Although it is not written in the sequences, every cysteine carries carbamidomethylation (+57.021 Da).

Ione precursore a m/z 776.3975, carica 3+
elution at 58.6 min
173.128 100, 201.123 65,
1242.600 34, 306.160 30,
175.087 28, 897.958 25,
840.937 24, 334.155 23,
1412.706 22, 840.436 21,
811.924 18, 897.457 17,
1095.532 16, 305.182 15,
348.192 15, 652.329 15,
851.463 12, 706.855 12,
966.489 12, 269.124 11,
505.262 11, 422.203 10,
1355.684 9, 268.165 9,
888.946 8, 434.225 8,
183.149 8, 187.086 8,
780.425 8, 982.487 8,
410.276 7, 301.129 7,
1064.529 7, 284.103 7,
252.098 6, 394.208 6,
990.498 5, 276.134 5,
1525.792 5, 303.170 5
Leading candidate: TVFWNGPLGLFEDAKFAEGTK, 99%
Modified residues: none | Precursor mass error: +3.1 ppm | Backbone bonds with an ion: 17 of 20 | Species: Coprothermobacter proteolyticus | Order taken from the database: T1-V2, G19-K21
Matched peaks:
- 173.13: a2+
- 201.12: b2+
- 268.17: int(GPL)
- 269.12: int(NGP)
- 301.13: int(WN)
- 305.18: y3+
- 306.16: int(FW-CO)
- 334.16: int(FW)
- 348.19: b3+
- 434.23: y4+
- 505.26: y5+
- 652.33: y6+
- 706.86: y13++
- 780.43: y7+
- 811.92: y15++
- 840.44: y16++
- 840.94: y16++ M+1
- 851.46: y8+
- 888.95: y17-NH3++
- 897.46: y17++
- 897.96: y17++ M+1
- 966.49: y9+
- 990.50: y18++
- 1095.53: y10+
- 1242.60: y11+
- 1355.68: y12+
- 1412.71: y13+
- 1525.79: y14+

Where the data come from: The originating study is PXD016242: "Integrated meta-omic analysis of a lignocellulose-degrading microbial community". Sample conditions: organism: SEM1b microbial consortium (Ruminiclostridium thermocellum, Coprothermobacter proteolyticus, Methanothermobacter thermautotrophicus and others); material: cells from culture; medium: spruce cellulose medium; time: 23 h. Proteins were proteolysed with trypsin. MS/MS on Q Exactive, fragmentation by HCD.